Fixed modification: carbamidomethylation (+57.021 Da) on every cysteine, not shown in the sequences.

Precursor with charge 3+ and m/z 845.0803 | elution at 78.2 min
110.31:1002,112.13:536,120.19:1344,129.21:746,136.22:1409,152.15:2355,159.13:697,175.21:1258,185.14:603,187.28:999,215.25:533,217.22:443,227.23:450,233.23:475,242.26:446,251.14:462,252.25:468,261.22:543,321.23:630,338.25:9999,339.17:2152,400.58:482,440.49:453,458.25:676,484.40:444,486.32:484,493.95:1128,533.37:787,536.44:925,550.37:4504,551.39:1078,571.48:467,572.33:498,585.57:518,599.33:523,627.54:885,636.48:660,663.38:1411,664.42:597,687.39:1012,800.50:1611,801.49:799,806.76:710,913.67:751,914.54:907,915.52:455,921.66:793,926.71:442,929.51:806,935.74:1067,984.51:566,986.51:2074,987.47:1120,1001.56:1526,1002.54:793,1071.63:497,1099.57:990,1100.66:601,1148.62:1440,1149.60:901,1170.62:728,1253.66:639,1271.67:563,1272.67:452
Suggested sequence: DWRNDIEGLATLFSNHIPDYR at M+1
Assignment confidence: highly likely
Modifications: none; Elemental formula: C113H166N32O35; Calculated monoisotopic mass: 2531.2193 Da; Share of listed intensity explained: 73%; Bonds covered: 17 of 20; From protein: Probable hydrolase YcaC (ycaC, P21367); Species: Escherichia coli; Neutral mass: 2532.219 Da (M+1 peak)
Peak identities:
110.31:1002 = imm. H,112.13:536 = ?,120.19:1344 = imm. F,129.21:746 = ?,136.22:1409 = imm. Y,152.15:2355 = ?,159.13:697 = imm. W,175.21:1258 = y1,185.14:603 = ?,187.28:999 = ?,215.25:533 = ?,217.22:443 = ?,227.23:450 = y3^2,233.23:475 = ?,242.26:446 = ?,251.14:462 = ?,252.25:468 = ?,261.22:543 = ?,321.23:630 = y2-17,338.25:9999 = y2,339.17:2152 = ?,400.58:482 = ?,440.49:453 = ?,458.25:676 = b3,484.40:444 = ?,486.32:484 = ?,493.95:1128 = b8^2,533.37:787 = y4-17,536.44:925 = ?,550.37:4504 = y4,551.39:1078 = y4 iso1,571.48:467 = ?,572.33:498 = b4,585.57:518 = ?,599.33:523 = ?,627.54:885 = b11-18^2,636.48:660 = b11^2,663.38:1411 = y5,664.42:597 = y5 iso1,687.39:1012 = b5,800.50:1611 = y6,801.49:799 = y6 iso1,806.76:710 = ?,913.67:751 = ?,914.54:907 = y7,915.52:455 = y7 iso1,921.66:793 = ?,926.71:442 = ?,929.51:806 = b7,935.74:1067 = b16^2,984.51:566 = y8-17,986.51:2074 = b8,987.47:1120 = b8 iso1,1001.56:1526 = y8,1002.54:793 = y8 iso1,1071.63:497 = a9,1099.57:990 = b9,1100.66:601 = b9 iso1,1148.62:1440 = y9,1149.60:901 = y9 iso1,1170.62:728 = b10,1253.66:639 = b11-18,1271.67:563 = b11,1272.67:452 = b11 iso1

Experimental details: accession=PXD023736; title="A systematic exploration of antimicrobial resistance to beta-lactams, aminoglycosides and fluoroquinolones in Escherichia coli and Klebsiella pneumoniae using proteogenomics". The specimen is from Escherichia coli. Sample conditions: material: cell pellet; medium: Mueller-Hinton II broth; time: overnight culture. Proteins were cut into peptides with trypsin. Tandem mass spectra were obtained on Orbitrap Fusion Lumos by means of HCD fragmentation. Fragments were measured at unit resolution, so match them within 0.5 m/z.